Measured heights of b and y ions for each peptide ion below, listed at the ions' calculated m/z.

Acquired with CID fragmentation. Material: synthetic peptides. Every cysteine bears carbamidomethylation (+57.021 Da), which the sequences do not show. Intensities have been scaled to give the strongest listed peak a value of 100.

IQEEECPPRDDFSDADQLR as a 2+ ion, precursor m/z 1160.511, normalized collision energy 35
mass=1904.760;height=51 [b16]
mass=1789.733;height=4 [b15]
mass=1718.696;height=82 [b14]
mass=1603.669;height=3 [b13]
mass=1531.714;height=4 [y13]
mass=1516.637;height=6 [b12]
mass=1369.569;height=92 [b11]
mass=1254.542;height=49 [b10]
mass=1181.507;height=8 [y10]
mass=1139.515;height=8 [b9]
mass=1073.455;height=2 [b18++]
mass=1066.480;height=51 [y9]
mass=1039.940;height=6 [y17++]
mass=1016.913;height=2 [b17++]
mass=975.418;height=29 [y16++]
mass=951.453;height=100 [y8]
mass=910.897;height=15 [y15++]
mass=895.370;height=3 [b15++]
mass=886.361;height=7 [b7]
mass=846.376;height=50 [y14++]
mass=804.385;height=7 [y7]
mass=802.338;height=2 [b13++]
mass=789.308;height=7 [b6]
mass=766.360;height=16 [y13++]
mass=717.353;height=6 [y6]
mass=685.288;height=2 [b11++]
mass=669.308;height=1 [y11++]
mass=629.278;height=1 [b5]
mass=602.326;height=88 [y5]
mass=570.261;height=2 [b9++]
mass=533.744;height=1 [y9++]
mass=531.289;height=5 [y4]
mass=500.235;height=1 [b4]
mass=416.262;height=47 [y3]

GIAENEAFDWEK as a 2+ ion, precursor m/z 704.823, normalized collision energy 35
mass=1262.532;height=20 [b11]
mass=1238.532;height=41 [y10]
mass=1167.495;height=32 [y9]
mass=1133.490;height=14 [b10]
mass=1038.453;height=68 [y8]
mass=947.411;height=21 [b9]
mass=924.410;height=36 [y7]
mass=832.384;height=28 [b8]
mass=795.367;height=78 [y6]
mass=724.330;height=70 [y5]
mass=685.315;height=15 [b7]
mass=676.312;height=6 [y11++]
mass=619.770;height=100 [y10++]
mass=614.278;height=17 [b6]
mass=584.251;height=6 [y9++]
mass=577.262;height=78 [y4]
mass=519.730;height=4 [y8++]
mass=485.235;height=7 [b5]
mass=462.235;height=30 [y3]
mass=398.187;height=1 [y6++]
mass=371.193;height=10 [b4]
mass=276.155;height=9 [y2]
mass=242.150;height=6 [b3]

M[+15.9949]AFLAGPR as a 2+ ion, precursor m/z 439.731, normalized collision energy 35
mass=731.420;height=10 [y7]
mass=704.344;height=1 [b7]
mass=660.383;height=100 [y6]
mass=607.291;height=4 [b6]
mass=550.269;height=42 [b5]
mass=513.314;height=96 [y5]
mass=479.232;height=23 [b4]
mass=400.230;height=89 [y4]
mass=366.214;height=66 [y7++]
mass=366.148;height=66 [b3]
mass=329.193;height=84 [y3]
mass=272.172;height=8 [y2]
mass=257.161;height=4 [y5++]
mass=219.080;height=45 [b2]
mass=175.119;height=5 [y1]

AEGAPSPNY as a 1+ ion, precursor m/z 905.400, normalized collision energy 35
mass=834.363;height=1 [y8]
mass=724.326;height=11 [b8]
mass=705.320;height=17 [y7]
mass=648.299;height=9 [y6]
mass=610.283;height=1 [b7]
mass=577.262;height=100 [y5]
mass=513.230;height=12 [b6]
mass=480.209;height=4 [y4]
mass=426.198;height=1 [b5]
mass=393.177;height=57 [y3]
mass=329.146;height=2 [b4]
mass=296.124;height=2 [y2]
mass=258.108;height=1 [b3]

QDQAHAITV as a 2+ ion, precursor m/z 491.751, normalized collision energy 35
mass=865.416;height=8 [b8]
mass=854.437;height=1 [y8]
mass=764.369;height=85 [b7]
mass=739.410;height=6 [y7]
mass=651.284;height=7 [b6]
mass=611.351;height=4 [y6]
mass=580.247;height=6 [b5]
mass=540.314;height=5 [y5]
mass=443.188;height=3 [b4]
mass=433.212;height=100 [b8++]
mass=403.255;height=4 [y4]
mass=382.688;height=13 [b7++]
mass=372.151;height=2 [b3]
mass=370.208;height=1 [y7++]
mass=332.218;height=5 [y3]
mass=326.146;height=2 [b6++]
mass=306.179;height=1 [y6++]
mass=290.627;height=1 [b5++]
mass=244.093;height=4 [b2]
mass=219.134;height=85 [y2]

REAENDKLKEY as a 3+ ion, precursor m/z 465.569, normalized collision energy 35
mass=1109.547;height=1 [y9]
mass=1084.575;height=1 [b9]
mass=956.480;height=9 [b8]
mass=909.468;height=2 [y7]
mass=843.396;height=15 [b7]
mass=795.425;height=5 [y6]
mass=715.301;height=56 [b6]
mass=680.398;height=15 [y5]
mass=619.799;height=2 [y10++]
mass=607.312;height=100 [b10++]
mass=600.274;height=27 [b5]
mass=555.277;height=3 [y9++]
mass=552.303;height=65 [y4]
mass=542.791;height=89 [b9++]
mass=519.759;height=2 [y8++]
mass=486.231;height=65 [b4]
mass=478.743;height=20 [b8++]
mass=455.237;height=35 [y7++]
mass=439.219;height=21 [y3]
mass=422.201;height=3 [b7++]
mass=398.216;height=9 [y6++]
mass=358.154;height=6 [b6++]
mass=357.188;height=29 [b3]
mass=340.703;height=35 [y5++]
mass=311.124;height=5 [y2]
mass=286.151;height=11 [b2]
mass=276.655;height=5 [y4++]
mass=220.113;height=1 [y3++]
mass=182.081;height=39 [y1]

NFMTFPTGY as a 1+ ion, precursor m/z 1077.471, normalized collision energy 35
mass=963.428;height=4 [y8]
mass=896.397;height=14 [b8]
mass=839.376;height=5 [b7]
mass=816.360;height=13 [y7]
mass=738.328;height=3 [b6]
mass=685.319;height=15 [y6]
mass=641.275;height=28 [b5]
mass=584.271;height=37 [y5]
mass=494.207;height=4 [b4]
mass=437.203;height=100 [y4]
mass=393.159;height=2 [b3]
mass=340.150;height=2 [y3]

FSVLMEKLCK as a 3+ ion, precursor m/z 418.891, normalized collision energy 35
mass=948.522;height=1 [b8]
mass=921.490;height=1 [y7]
mass=808.406;height=2 [y6]
mass=707.343;height=1 [b6]
mass=677.365;height=1 [y5]
mass=578.301;height=1 [b5]
mass=554.780;height=100 [b9++]
mass=554.299;height=100 [y9++]
mass=548.323;height=2 [y4]
mass=510.783;height=65 [y8++]
mass=474.765;height=1 [b8++]
mass=461.248;height=14 [y7++]
mass=447.260;height=1 [b4]
mass=420.228;height=1 [y3]
mass=418.223;height=1 [b7++]
mass=404.706;height=5 [y6++]
mass=334.176;height=2 [b3]
mass=307.143;height=1 [y2]
mass=274.665;height=1 [y4++]
mass=235.108;height=13 [b2]
mass=210.617;height=1 [y3++]
mass=154.075;height=1 [y2++]
mass=147.113;height=1 [y1]

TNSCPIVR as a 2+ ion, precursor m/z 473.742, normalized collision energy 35
mass=845.430;height=2 [y7]
mass=772.366;height=14 [b7]
mass=731.387;height=100 [y6]
mass=673.297;height=3 [b6]
mass=644.355;height=25 [y5]
mass=560.213;height=1 [b5]
mass=484.324;height=55 [y4]
mass=463.161;height=11 [b4]
mass=423.219;height=15 [y7++]
mass=387.271;height=4 [y3]
mass=366.197;height=5 [y6++]
mass=322.681;height=2 [y5++]
mass=303.130;height=15 [b3]
mass=274.187;height=6 [y2]
mass=216.098;height=38 [b2]
mass=175.119;height=16 [y1]

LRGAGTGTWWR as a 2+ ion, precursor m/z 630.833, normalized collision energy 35
mass=1147.576;height=1 [y10]
mass=1086.548;height=21 [b10]
mass=991.474;height=65 [y9]
mass=934.453;height=7 [y8]
mass=900.469;height=29 [b9]
mass=863.416;height=16 [y7]
mass=806.394;height=6 [y6]
mass=714.389;height=8 [b8]
mass=705.347;height=9 [y5]
mass=648.325;height=3 [y4]
mass=613.342;height=100 [b7]
mass=574.291;height=11 [y10++]
mass=556.320;height=7 [b6]
mass=547.278;height=5 [y3]
mass=543.778;height=4 [b10++]
mass=496.241;height=5 [y9++]
mass=455.272;height=3 [b5]
mass=450.738;height=1 [b9++]
mass=398.251;height=3 [b4]
mass=361.198;height=3 [y2]
mass=357.698;height=1 [b8++]
mass=353.177;height=3 [y5++]
mass=327.214;height=4 [b3]
mass=307.174;height=1 [b7++]
mass=270.192;height=9 [b2]
mass=228.140;height=1 [b5++]

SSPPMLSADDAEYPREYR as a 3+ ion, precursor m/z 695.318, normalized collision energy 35
mass=1364.568;height=1 [b13]
mass=1201.504;height=1 [b12]
mass=1198.549;height=1 [y9]
mass=1072.462;height=1 [b11]
mass=1012.485;height=1 [y7]
mass=1001.424;height=2 [b10]
mass=998.957;height=1 [y17++]
mass=955.441;height=83 [y16++]
mass=955.417;height=83 [b17++]
mass=906.915;height=100 [y15++]
mass=886.398;height=3 [b9]
mass=883.442;height=5 [y6]
mass=873.886;height=8 [b16++]
mass=858.388;height=7 [y14++]
mass=809.364;height=2 [b15++]
mass=792.868;height=17 [y13++]
mass=771.371;height=1 [b8]
mass=736.326;height=38 [y12++]
mass=720.379;height=1 [y5]
mass=700.333;height=1 [b7]
mass=692.810;height=1 [y11++]
mass=657.291;height=13 [y10++]
mass=623.326;height=4 [y4]
mass=613.301;height=9 [b6]
mass=599.778;height=6 [y9++]
mass=542.265;height=11 [y8++]
mass=500.217;height=2 [b5]
mass=467.225;height=2 [y3]
mass=442.225;height=9 [y6++]
mass=369.177;height=2 [b4]
mass=360.693;height=1 [y5++]
mass=338.182;height=13 [y2]
mass=312.167;height=1 [y4++]
mass=272.124;height=2 [b3]
mass=234.116;height=1 [y3++]

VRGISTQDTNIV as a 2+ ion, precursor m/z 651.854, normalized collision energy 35
mass=1203.633;height=1 [y11]
mass=1185.622;height=1 [b11]
mass=1072.538;height=12 [b10]
mass=1047.532;height=1 [y10]
mass=990.510;height=1 [y9]
mass=958.495;height=5 [b9]
mass=877.426;height=3 [y8]
mass=857.448;height=4 [b8]
mass=790.394;height=1 [y7]
mass=742.421;height=6 [b7]
mass=689.346;height=1 [y6]
mass=614.362;height=2 [b6]
mass=602.320;height=1 [y11++]
mass=593.315;height=100 [b11++]
mass=561.288;height=4 [y5]
mass=536.773;height=22 [b10++]
mass=513.314;height=2 [b5]
mass=479.751;height=1 [b9++]
mass=446.261;height=1 [y4]
mass=429.227;height=1 [b8++]
mass=426.282;height=6 [b4]
mass=345.213;height=1 [y3]
mass=313.198;height=1 [b3]
mass=256.177;height=1 [b2]
mass=231.170;height=2 [y2]

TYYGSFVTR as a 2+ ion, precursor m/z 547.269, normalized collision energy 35
mass=992.484;height=1 [y8]
mass=919.420;height=1 [b8]
mass=829.420;height=100 [y7]
mass=818.372;height=2 [b7]
mass=719.304;height=1 [b6]
mass=666.357;height=25 [y6]
mass=609.336;height=4 [y5]
mass=572.235;height=1 [b5]
mass=522.303;height=4 [y4]
mass=496.745;height=2 [y8++]
mass=485.203;height=2 [b4]
mass=428.182;height=10 [b3]
mass=415.214;height=7 [y7++]
mass=375.235;height=4 [y3]
mass=333.682;height=1 [y6++]
mass=305.171;height=1 [y5++]
mass=276.167;height=3 [y2]
mass=265.118;height=34 [b2]
mass=261.655;height=1 [y4++]
mass=175.119;height=1 [y1]